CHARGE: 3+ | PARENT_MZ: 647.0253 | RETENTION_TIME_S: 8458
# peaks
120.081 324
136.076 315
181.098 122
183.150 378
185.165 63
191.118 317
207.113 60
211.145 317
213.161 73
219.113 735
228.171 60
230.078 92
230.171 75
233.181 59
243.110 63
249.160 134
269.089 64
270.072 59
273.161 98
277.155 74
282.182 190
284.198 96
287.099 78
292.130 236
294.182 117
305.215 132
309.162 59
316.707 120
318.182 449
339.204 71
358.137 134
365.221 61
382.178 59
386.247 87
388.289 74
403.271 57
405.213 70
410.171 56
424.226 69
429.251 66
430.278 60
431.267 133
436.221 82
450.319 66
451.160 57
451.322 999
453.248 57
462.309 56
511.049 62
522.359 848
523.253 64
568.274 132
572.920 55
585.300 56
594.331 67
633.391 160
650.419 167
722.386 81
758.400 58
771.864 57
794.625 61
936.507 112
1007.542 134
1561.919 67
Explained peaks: 451.32 = y1, 522.36 = y2, 650.42 = y3, 936.51 = y6, 1007.54 = y7, 219.11 = b2, 318.18 = b3, 431.27 = b4, 594.33 = b5, 722.39 = b6, 633.39 = y3-NH3, 191.12 = a2, 403.27 = a4, 183.15 = PL-CO internal, 185.17 = VL-CO internal, 211.15 = PL internal, 213.16 = VL internal, 230.08 = ND internal, 243.11 = AGN internal, 249.16 = LY-CO internal, 277.16 = LY internal, 282.18 = PLA internal, 284.20 = AVL internal, 287.10 = GND internal, 292.13 = YQ internal, 339.20 = QPL internal, 358.14 = NDQ internal, 405.21 = LYQ internal, 453.25 = PLAGN internal, 568.27 = PLAGND internal, 120.08 = immonium F, 136.08 = immonium Y, 305.22 = whole tag
First choice: FAVLYQPLAGNDQAK(tmtpro), probability 99%
Formula: C83[13C]7H140N20[15N]2O25; Precursor mass error: +0.3 ppm; Bonds covered: 10 of 14; Taxon: Mus musculus; Measured neutral mass: 1938.054 Da; Residues whose order the peaks leave open: F1-A2, P7-L8, G10-D12

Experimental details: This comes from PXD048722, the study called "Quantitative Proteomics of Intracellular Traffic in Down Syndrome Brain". Sample organism: Mus musculus. Experimental condition: strain: Ts65Dn x B6C3F1 offspring; material: cerebral cortex synaptic fraction; extract: Triton-insoluble synaptic fraction. Digestion enzyme: trypsin. Mass spectrometer used: Orbitrap Fusion.